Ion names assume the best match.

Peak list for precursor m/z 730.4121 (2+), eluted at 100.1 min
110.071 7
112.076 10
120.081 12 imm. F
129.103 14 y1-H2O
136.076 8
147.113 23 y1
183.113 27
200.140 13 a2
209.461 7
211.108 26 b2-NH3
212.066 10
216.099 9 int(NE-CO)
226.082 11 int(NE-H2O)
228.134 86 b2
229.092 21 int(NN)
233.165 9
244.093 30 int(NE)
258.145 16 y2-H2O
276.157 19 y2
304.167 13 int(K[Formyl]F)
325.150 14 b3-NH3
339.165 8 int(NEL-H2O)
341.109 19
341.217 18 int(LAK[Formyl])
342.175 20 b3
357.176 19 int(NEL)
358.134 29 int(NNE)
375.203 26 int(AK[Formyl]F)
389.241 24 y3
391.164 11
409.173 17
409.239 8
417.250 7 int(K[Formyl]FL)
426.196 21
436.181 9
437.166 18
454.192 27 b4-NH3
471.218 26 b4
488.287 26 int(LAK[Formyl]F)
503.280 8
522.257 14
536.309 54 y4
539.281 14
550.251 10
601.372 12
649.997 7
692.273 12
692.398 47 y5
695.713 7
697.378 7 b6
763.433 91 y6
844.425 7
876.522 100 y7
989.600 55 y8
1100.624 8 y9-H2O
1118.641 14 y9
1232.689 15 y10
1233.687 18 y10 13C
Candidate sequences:
1. LNNELLAK[Formyl]FLEK, very likely, 90%
Theoretical neutral mass: 1458.8082 Da
Precursor mass error: +1.0 ppm
Explained intensity: 78%
Bond coverage: 10 of 11
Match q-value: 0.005
From protein: Alpha-1-antiproteinase (SERPINA1, P34955)
Residues: 289-300
Protein's organism: Bos taurus
Residues whose order the peaks leave open: L1-N2

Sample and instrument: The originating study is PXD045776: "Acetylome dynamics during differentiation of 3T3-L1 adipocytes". Species sampled: Mus musculus. Sample conditions: strain: 3T3-L1; material: differentiating adipocyte cells; extract: acetyl-lysine peptide immunoaffinity enrichment. Protease: trypsin. The spectra were recorded on Q Exactive HF.